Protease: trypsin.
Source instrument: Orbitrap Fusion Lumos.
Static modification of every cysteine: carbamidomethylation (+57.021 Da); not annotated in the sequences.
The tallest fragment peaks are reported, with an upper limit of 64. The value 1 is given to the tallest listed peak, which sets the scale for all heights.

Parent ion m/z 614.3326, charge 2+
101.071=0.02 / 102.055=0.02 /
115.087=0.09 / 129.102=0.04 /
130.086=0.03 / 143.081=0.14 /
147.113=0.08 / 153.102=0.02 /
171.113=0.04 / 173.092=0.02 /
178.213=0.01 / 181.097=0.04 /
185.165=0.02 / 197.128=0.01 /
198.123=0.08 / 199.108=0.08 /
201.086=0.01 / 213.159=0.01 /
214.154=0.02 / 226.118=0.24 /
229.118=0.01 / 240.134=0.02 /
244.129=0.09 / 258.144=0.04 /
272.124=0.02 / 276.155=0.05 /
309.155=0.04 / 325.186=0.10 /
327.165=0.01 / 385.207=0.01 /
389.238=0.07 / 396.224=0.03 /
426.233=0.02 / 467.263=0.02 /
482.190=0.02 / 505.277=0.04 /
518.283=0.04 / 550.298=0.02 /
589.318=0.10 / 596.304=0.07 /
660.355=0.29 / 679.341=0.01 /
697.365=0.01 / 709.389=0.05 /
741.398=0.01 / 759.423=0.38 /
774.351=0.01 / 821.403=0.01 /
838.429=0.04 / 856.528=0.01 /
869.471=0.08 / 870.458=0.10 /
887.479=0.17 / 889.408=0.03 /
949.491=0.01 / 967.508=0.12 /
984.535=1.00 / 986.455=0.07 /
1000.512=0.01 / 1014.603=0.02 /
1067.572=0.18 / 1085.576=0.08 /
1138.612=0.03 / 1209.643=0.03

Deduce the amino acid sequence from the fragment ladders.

For the precursor at m/z 614.3326 in charge state 2+, the neutral mass is 1226.651 Da.

Starting from water plus a proton (19.018), the y series reads from the C-terminus:
y1 147.113: +128.095 = K
y2 276.155: +129.042 = E
y3 389.238: +113.083 = L/I
y4 518.283: +129.045 = E
y5 589.318: +71.035 = A
y6 660.355: +71.037 = A
y7 759.423: +99.068 = V
y8 887.479: +128.056 = Q
y9 984.535: +97.056 = P
y10 1085.576: +101.041 = T
Remaining mass between the last y ion and MH+: 142.08 = possibly A + A

b ions: N-terminus first, starting mass one proton (1.007):
b2 143.081: +142.074 = possibly A + A
b3 244.129: +101.048 = T

Result: [142.074]TPQVAAELEK, incomplete where a mass is shown. L is written for L/I.

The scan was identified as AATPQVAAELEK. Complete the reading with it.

AA weighs 142.074, for the gap of 142.074.
Peptide mass: 1226.651 Da (calculated).

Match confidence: 0.99
Fragment annotation: y1 (147.11), y2 (276.16), y3 (389.24), y4 (518.28), y5 (589.32), y6 (660.36), y7 (759.42), y8 (887.48), y9 (984.54), y10 (1085.58), b2 (143.08), b3 (244.13), y1-18 (129.10), y1-17 (130.09), y2-18 (258.14), y8-18 (869.47), y8-17 (870.46), y9-17 (967.51), y10-18 (1067.57), y11-18 (1138.61), b3-18 (226.12), b6-18 (550.30), a2 (115.09), int. VA (171.11), int. AT (173.09), int. TP-18 (181.10), int. TP (199.11), int. AE (201.09), int. AAE (272.12), int. TPQ-18 (309.16), int. PQV (325.19), int. TPQ (327.17), int. AAEL (385.21), int. PQVA (396.22), int. TPQV (426.23), int. PQVAA (467.26), int. PQVAAE (596.30), imm. Q (101.07), imm. E (102.06)